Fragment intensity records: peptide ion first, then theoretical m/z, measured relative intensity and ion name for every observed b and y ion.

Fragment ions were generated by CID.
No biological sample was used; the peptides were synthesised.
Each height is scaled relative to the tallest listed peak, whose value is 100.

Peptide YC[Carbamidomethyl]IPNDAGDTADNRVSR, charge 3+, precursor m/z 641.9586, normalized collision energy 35
181.113 (1) y3(2+)
259.164 (1) y4(2+)
262.151 (1) y2
316.185 (1) y5(2+)
324.101 (19) b2
361.219 (1) y3
373.699 (1) y6(2+)
409.217 (1) y7(2+)
437.185 (11) b3
459.741 (2) y8(2+)
517.255 (1) y9(2+)
517.320 (1) y4
534.238 (5) b4
545.765 (2) y10(2+)
581.284 (7) y11(2+)
631.363 (3) y5
638.797 (1) y12(2+)
648.281 (1) b5
695.819 (3) y13(2+)
744.345 (100) y14(2+)
746.390 (2) y6
763.308 (1) b6
782.328 (1) b14(2+)
800.887 (62) y15(2+)
817.427 (1) y7
831.862 (2) b15(2+)
834.345 (1) b7
875.378 (1) b16(2+)
880.903 (5) y16(2+)
891.367 (1) b8
918.475 (2) y8
1006.393 (1) b9
1033.502 (1) y9
1090.524 (1) y10
1107.441 (1) b10
1161.561 (1) y11
1293.505 (1) b12

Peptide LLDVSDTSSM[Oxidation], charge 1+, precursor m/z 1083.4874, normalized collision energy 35
340.117 (6) y3
342.202 (8) b3
441.165 (24) y4
441.271 (24) b4
528.303 (11) b5
556.192 (19) y5
643.224 (92) y6
643.330 (92) b6
742.292 (26) y7
744.377 (100) b7
831.409 (69) b8
857.319 (35) y8
918.441 (58) b9
970.403 (2) y9

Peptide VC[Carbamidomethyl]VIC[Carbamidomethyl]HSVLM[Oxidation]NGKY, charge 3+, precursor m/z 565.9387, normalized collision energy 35
182.081 (2) y1
184.102 (1) y3(2+)
241.124 (1) y4(2+)
260.106 (17) b2
310.176 (1) y2
359.175 (6) b3
367.198 (1) y3
371.184 (3) y6(2+)
385.178 (3) b6(2+)
428.694 (6) b7(2+)
464.234 (7) y8(2+)
472.259 (3) b4
478.228 (3) b8(2+)
481.241 (4) y4
534.770 (3) b9(2+)
608.288 (2) b10(2+)
612.779 (8) y10(2+)
628.276 (5) y5
632.289 (1) b5
665.309 (1) b11(2+)
669.321 (29) y11(2+)
693.820 (1) b12(2+)
718.855 (100) y12(2+)
741.360 (7) y6
757.867 (4) b13(2+)
769.348 (1) b6
798.870 (28) y13(2+)
840.428 (2) y7
856.380 (1) b7
927.460 (4) y8
955.449 (2) b8
1064.519 (1) y9
1068.533 (1) b9
1215.568 (1) b10
1224.550 (1) y10
1329.611 (1) b11
1386.633 (1) b12

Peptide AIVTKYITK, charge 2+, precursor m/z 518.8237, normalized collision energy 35
147.113 (1) y1
185.128 (16) b2
248.160 (8) y2
257.173 (1) b5(2+)
284.197 (5) b3
326.705 (1) y5(2+)
361.245 (3) y3
377.229 (5) y6(2+)
385.245 (5) b4
395.247 (1) b7(2+)
426.763 (100) y7(2+)
483.305 (14) y8(2+)
513.340 (1) b5
524.308 (6) y4
652.403 (15) y5
676.403 (3) b6
753.451 (43) y6
789.487 (8) b7
852.519 (48) y7
890.535 (7) b8
965.603 (1) y8

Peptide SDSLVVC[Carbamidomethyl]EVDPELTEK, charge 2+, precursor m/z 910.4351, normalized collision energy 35
276.155 (2) y2
290.098 (2) b3
377.203 (19) y3
403.182 (5) b4
490.287 (8) y4
502.251 (26) b5
530.264 (1) y9(2+)
601.319 (26) b6
619.330 (2) y5
659.813 (2) y11(2+)
709.348 (2) y12(2+)
716.383 (89) y6
761.350 (10) b7
765.890 (5) y13(2+)
809.406 (5) y14(2+)
831.409 (81) y7
890.392 (20) b8
930.478 (28) y8
989.461 (38) b9
1059.520 (30) y9
1104.488 (52) b10
1201.541 (3) b11
1219.551 (100) y10
1318.620 (94) y11
1330.583 (5) b12
1417.688 (18) y12
1443.667 (23) b13
1530.772 (1) y13
1544.715 (7) b14
1617.804 (1) y14
1673.757 (6) b15

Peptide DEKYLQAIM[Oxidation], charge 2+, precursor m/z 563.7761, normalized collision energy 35
166.053 (19) y1
245.077 (3) b2
279.137 (11) y2
325.163 (1) b5(2+)
350.174 (23) y3
373.172 (4) b3
389.193 (1) b6(2+)
424.711 (2) b7(2+)
441.741 (2) y7(2+)
478.233 (28) y4
481.253 (9) b8(2+)
506.263 (11) y8(2+)
536.235 (12) b4
591.317 (7) y5
649.319 (38) b5
754.380 (12) y6
777.378 (35) b6
848.415 (17) b7
882.475 (9) y7
961.499 (100) b8
1011.518 (1) y8

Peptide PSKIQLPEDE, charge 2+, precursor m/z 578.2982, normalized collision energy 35
185.092 (2) b2
263.087 (6) y2
313.187 (9) b3
334.211 (1) b6(2+)
382.737 (1) b7(2+)
392.130 (2) y3
426.271 (11) b4
447.258 (5) b8(2+)
489.183 (100) y4
504.772 (62) b9(2+)
529.772 (1) y9(2+)
554.330 (21) b5
602.267 (27) y5
667.414 (83) b6
730.325 (4) y6
764.466 (3) b7
843.409 (2) y7
893.509 (9) b8
971.504 (5) y8
1008.536 (3) b9
1058.536 (4) y9

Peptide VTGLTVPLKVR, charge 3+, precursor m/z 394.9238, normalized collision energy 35
175.119 (1) y1
201.123 (10) b2
258.145 (1) b3
258.187 (1) y4(2+)
274.187 (1) y2
306.713 (2) y5(2+)
356.247 (1) y6(2+)
371.229 (1) b4
402.282 (1) y3
406.771 (4) y7(2+)
455.292 (1) b9(2+)
463.313 (2) y8(2+)
472.277 (1) b5
491.824 (100) y9(2+)
504.826 (1) b10(2+)
515.366 (1) y4
542.348 (16) y10(2+)
571.345 (1) b6
612.419 (1) y5
668.398 (1) b7
711.488 (1) y6
812.535 (1) y7
909.577 (1) b9

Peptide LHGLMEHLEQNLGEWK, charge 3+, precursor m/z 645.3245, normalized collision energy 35
211.132 (1) b4(2+)
251.150 (13) b2
260.132 (1) y4(2+)
308.172 (2) b3
333.192 (8) y2
341.173 (1) b6(2+)
409.703 (7) b7(2+)
421.256 (2) b4
462.235 (2) y3
466.245 (6) b8(2+)
502.246 (2) y8(2+)
519.256 (4) y4
530.766 (5) b9(2+)
552.296 (6) b5
558.788 (4) y9(2+)
627.317 (61) y10(2+)
651.817 (5) b11(2+)
681.339 (3) b6
691.839 (3) y11(2+)
708.359 (5) b12(2+)
736.869 (5) b13(2+)
746.383 (5) y6
757.359 (4) y12(2+)
801.391 (21) b14(2+)
813.901 (6) y13(2+)
818.398 (7) b7
842.412 (100) y14(2+)
874.442 (6) y7
894.430 (3) b15(2+)
910.941 (3) y15(2+)
931.482 (2) b8
1003.484 (9) y8
1060.524 (1) b9
1116.568 (5) y9
1253.627 (1) y10
1302.626 (1) b11

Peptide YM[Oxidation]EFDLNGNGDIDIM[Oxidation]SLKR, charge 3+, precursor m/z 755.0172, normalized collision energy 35
252.169 (1) y4(2+)
303.214 (1) y2
311.106 (7) b2
382.228 (3) y6(2+)
416.298 (1) y3
440.149 (6) b3
496.284 (4) y8(2+)
503.330 (2) y4
553.797 (2) y9(2+)
582.308 (4) y10(2+)
587.217 (4) b4
639.330 (3) y11(2+)
650.365 (3) y5
667.840 (18) y12(2+)
702.244 (9) b5
724.862 (25) y13(2+)
763.449 (3) y6
781.404 (19) y14(2+)
815.328 (3) b6
838.917 (18) y15(2+)
878.476 (5) y7
912.451 (33) y16(2+)
929.371 (3) b7
976.973 (100) y17(2+)
986.392 (1) b8
991.560 (3) y8
1050.490 (4) y18(2+)
1100.435 (2) b9
1106.587 (1) y9
1157.457 (1) b10
1163.609 (1) y10
1272.484 (1) b11
1277.652 (1) y11
1334.673 (1) y12
1385.568 (1) b12
1448.716 (1) y13
1500.595 (1) b13

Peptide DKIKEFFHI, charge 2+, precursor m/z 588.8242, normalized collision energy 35
243.158 (2) b4(2+)
244.129 (9) b2
269.161 (4) y2
282.152 (1) y4(2+)
357.213 (7) b3
381.213 (1) b6(2+)
416.229 (3) y3
454.747 (4) b7(2+)
467.263 (12) y7(2+)
485.308 (3) b4
523.277 (91) b8(2+)
531.311 (100) y8(2+)
563.298 (12) y4
614.351 (3) b5
692.340 (11) y5
761.419 (10) b6
820.435 (10) y6
908.488 (4) b7
933.519 (15) y7
1045.547 (7) b8
1061.614 (1) y8

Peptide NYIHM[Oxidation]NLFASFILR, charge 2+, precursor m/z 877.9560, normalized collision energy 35
278.114 (5) b2
288.203 (5) y2
391.198 (17) b3
401.287 (11) y3
427.250 (1) y7(2+)
525.247 (2) b8(2+)
528.257 (23) b4
540.814 (1) y9(2+)
548.355 (14) y4
604.282 (1) b10(2+)
614.331 (3) y10(2+)
635.388 (33) y5
675.292 (17) b5
677.816 (1) b11(2+)
682.861 (100) y11(2+)
706.425 (40) y6
734.358 (4) b12(2+)
739.403 (62) y12(2+)
789.335 (13) b6
820.935 (20) y13(2+)
853.493 (55) y7
902.419 (19) b7
966.577 (17) y8
1049.487 (15) b8
1080.620 (60) y9
1120.524 (14) b9
1207.556 (6) b10
1227.655 (53) y10
1354.625 (3) b11
1364.714 (49) y11
1467.709 (8) b12
1477.798 (4) y12
1580.793 (12) b13

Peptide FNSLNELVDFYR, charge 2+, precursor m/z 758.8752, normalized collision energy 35
262.119 (12) b2
338.182 (16) y2
349.151 (7) b3
462.235 (4) b4
471.240 (1) y7(2+)
485.251 (24) y3
528.261 (1) y8(2+)
576.278 (6) b5
600.278 (100) y4
628.320 (3) y10(2+)
685.341 (4) y11(2+)
699.346 (58) y5
705.320 (8) b6
812.430 (44) y6
818.404 (8) b7
917.473 (18) b8
941.473 (28) y7
1032.500 (11) b9
1055.516 (57) y8
1168.600 (15) y9
1179.568 (7) b10
1255.632 (38) y10
1342.631 (5) b11
1369.675 (1) y11